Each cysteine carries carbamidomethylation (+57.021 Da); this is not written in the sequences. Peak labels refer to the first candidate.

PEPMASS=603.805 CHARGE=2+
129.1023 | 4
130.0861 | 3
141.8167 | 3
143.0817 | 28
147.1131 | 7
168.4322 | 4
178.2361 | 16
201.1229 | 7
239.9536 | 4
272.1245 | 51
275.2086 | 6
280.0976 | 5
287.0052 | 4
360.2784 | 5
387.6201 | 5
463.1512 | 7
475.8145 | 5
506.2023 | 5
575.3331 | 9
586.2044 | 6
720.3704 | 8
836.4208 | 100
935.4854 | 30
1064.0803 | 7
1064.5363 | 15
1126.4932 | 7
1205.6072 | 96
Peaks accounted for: 147.1131 y1, 275.2086 y2, 836.4208 y7, 935.4854 y8, 1064.5363 y9, 143.0817 b2, 272.1245 b3, 129.1023 y1-H2O, 130.0861 y1-NH3, 463.1512 int SMED
Candidate: AAEVSMEDVKK
Assignment confidence: high
Alternative assignments: nothing close
PTMs: none
Formula: C50H87N13O19S
Explained intensity: 56%
Source protein: RuvB-like helicase (LOC113508933, A0A7E5X5W2)
Location: 417-427
Neutral mass: 1205.595 Da

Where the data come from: The study covers Spodoptera frugiperda and Trichoplusia ni. enzyme=trypsin. Where isotope peaks gave a fragment's charge, it was converted to its singly charged m/z.